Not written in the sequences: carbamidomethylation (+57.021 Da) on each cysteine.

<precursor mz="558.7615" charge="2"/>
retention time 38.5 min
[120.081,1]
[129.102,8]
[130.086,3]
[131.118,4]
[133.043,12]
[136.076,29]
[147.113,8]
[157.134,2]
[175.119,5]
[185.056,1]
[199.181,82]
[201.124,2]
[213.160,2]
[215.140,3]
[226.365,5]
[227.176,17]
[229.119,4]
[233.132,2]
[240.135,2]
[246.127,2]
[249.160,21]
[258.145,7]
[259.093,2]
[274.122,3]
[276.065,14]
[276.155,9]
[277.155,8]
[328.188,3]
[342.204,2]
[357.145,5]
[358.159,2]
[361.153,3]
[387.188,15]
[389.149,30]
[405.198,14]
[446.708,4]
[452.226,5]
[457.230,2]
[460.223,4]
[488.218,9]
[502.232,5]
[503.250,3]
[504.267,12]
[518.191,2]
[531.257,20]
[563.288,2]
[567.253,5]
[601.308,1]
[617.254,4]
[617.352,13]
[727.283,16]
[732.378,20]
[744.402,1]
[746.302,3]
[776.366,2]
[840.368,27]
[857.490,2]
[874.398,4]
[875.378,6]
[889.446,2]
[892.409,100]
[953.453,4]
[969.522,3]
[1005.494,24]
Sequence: YLLCDYNR
Certainty: very likely
Modified residues: only the fixed ones | Molecular formula: C49H73N13O15S | Calculated monoisotopic mass: 1115.5070 Da | Precursor error: +1.3 ppm | Share of listed intensity explained: 21% | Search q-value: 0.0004 | Taxon: Homo sapiens | Termini: one end was not made by the enzyme | Order not fixed by the main ion series: Y6-N7
Peak labels: Imm-Y at 136.076, y6 at 840.368, a2 at 249.160, y5 at 727.283, Imm-C(cam) at 133.043, b2 at 277.155, y3 at 452.226, y4 at 567.253, y1 at 175.119, y7 at 953.453

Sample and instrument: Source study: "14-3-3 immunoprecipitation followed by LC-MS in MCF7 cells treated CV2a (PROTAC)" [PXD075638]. The sample is from Homo sapiens. Protease used: trypsin. MS instrument: Orbitrap Exploris 480 | fragmentation: HCD.